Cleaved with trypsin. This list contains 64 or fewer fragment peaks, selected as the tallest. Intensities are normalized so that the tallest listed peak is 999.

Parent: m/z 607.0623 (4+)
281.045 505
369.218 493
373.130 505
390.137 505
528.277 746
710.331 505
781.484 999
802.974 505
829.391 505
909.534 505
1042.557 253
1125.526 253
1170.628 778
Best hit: GGSVQVLEDQELTC[+57.0215]QPEPLVVK - 60%
Precursor neutral mass: 2424.220 Da
Fragment annotation:
y7 781.484
y8 909.534
y10 1170.628
b6 528.277
b11-NH3 1125.526
int EDQ 373.130